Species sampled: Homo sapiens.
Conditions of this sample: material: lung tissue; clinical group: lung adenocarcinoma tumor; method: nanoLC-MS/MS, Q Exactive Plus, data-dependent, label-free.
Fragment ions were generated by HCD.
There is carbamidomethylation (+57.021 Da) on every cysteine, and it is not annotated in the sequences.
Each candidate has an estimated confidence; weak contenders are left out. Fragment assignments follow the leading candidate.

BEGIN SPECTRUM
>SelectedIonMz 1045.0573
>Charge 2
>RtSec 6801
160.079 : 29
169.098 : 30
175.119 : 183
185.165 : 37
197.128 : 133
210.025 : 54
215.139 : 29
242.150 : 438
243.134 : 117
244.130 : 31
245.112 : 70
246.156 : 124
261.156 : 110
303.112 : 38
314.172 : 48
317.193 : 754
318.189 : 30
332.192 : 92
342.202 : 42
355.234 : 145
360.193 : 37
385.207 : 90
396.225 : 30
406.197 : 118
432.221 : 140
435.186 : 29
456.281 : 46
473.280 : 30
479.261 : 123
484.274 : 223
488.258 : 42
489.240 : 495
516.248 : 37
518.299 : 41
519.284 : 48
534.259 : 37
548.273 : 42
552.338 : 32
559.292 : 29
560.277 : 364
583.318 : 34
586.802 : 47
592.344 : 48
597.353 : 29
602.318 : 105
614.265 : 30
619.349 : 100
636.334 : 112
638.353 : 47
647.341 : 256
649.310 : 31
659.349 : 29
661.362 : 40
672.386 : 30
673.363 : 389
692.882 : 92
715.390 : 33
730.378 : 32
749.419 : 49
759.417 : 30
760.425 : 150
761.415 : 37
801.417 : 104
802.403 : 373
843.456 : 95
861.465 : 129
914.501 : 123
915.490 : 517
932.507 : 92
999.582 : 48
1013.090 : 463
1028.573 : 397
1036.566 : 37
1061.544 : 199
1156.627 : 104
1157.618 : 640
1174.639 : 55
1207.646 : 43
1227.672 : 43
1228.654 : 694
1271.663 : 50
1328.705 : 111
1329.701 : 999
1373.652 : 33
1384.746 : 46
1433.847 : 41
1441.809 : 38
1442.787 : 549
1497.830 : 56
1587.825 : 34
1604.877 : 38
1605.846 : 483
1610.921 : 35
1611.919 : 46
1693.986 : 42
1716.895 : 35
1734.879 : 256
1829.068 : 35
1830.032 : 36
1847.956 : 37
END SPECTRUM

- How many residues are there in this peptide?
  Peptide length = 20 residues.

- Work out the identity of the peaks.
  175.119 → y1 +R
246.156 → y2 +A
317.193 → y3 +A
432.221 → y4 +N(deam)
489.240 → y5 +G
560.277 → y6 +A
673.363 → y7 +L
802.403 → y8 +E
915.490 → y9 +L
1028.573 → y10 +I
1157.618 → y11 +E
1228.654 → y12 +A
1329.701 → y13 +T
1442.787 → y14 +L
1605.846 → y15 +Y
1734.879 → y16 +E
1847.956 → y17 +L
242.150 → b3 +AAV
355.234 → b4 +L
484.274 → b5 +E
647.341 → b6 +Y
760.425 → b7 +L
861.465 → b8 +T
932.507 → b9 +A
1061.544 → b10 +E
1174.639 → b11 +I
1587.825 → y15-H2O
1716.895 → y16-H2O
843.456 → b8-H2O
914.501 → b9-H2O
1156.627 → b11-H2O
456.281 → a5
619.349 → a6
197.128 → internal LT-H2O
215.139 → internal LT
243.134 → internal LE
314.172 → internal AEI
342.202 → internal VLE
406.197 → internal LEY
519.284 → internal LEYL

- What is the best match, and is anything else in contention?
  AAVLEYLTAEILELAGN(deam)AAR
Probability: 99%

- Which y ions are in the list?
  y1, y2, y3, y4, y5, y6, y7, y8, y9, y10, y11, y12, y13, y14, y15, y16 and y17.

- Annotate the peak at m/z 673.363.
  At m/z 673.363 the ion is y7, which denotes the last 7 residues (LAGNAAR), charge 1+.

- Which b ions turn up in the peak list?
  b3, b4, b5, b6, b7, b8, b9, b10 and b11.